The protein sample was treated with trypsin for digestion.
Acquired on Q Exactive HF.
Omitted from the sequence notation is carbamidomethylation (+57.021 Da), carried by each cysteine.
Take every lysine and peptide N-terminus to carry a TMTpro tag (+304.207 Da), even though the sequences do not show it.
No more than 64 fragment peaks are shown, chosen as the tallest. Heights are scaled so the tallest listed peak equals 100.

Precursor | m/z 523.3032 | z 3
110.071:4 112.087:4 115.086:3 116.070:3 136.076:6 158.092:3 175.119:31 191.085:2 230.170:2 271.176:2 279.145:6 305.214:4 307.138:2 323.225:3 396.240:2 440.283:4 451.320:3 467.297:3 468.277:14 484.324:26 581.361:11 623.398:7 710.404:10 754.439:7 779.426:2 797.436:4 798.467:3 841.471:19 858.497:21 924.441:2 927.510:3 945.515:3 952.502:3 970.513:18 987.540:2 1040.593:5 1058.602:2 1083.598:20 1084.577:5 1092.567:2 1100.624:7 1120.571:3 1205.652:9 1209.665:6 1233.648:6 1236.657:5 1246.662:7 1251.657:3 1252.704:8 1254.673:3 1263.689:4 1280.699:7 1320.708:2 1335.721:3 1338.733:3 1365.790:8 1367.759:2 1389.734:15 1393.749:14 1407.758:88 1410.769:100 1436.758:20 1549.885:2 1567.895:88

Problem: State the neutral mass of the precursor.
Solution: The neutral mass is 1566.888 Da, from (m/z − 1.00728) × 3.

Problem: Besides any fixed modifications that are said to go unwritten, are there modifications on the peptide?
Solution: No, there is none to report.

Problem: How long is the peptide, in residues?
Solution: 10 residues long.

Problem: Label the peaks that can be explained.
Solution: y1 +R at 175.119, y4 +PVL at 484.324, y7 +SMR at 858.497, y8 +E at 987.540, y9 +L at 1100.624, b1 +Y at 468.277, b2 +L at 581.361, b3 +E at 710.404, b4 +S at 797.436, b6 +MR at 1084.577, b8 +PV at 1280.699, y1-NH3 at 158.092, y2-NH3 at 271.176, y4-NH3 at 467.297, y5-NH3 at 623.398, y6-NH3 at 754.439, y7-NH3 at 841.471, y8-NH3 at 970.513, y9-NH3 at 1083.598, b4-H2O at 779.426, a1 at 440.283, a8 at 1252.704, parent at 1567.895, immonium R-NH3 at 112.087, immonium Y at 136.076, whole tag at 305.214

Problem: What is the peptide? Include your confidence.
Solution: YLESMRPVLR (confidence 99%)

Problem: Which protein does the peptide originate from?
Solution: Palmitoyl thioesterase CPT1C (Cpt1c, F1LN46), residues 186 to 195.

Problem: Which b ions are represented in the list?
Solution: b1, b2, b3, b4, b6 and b8.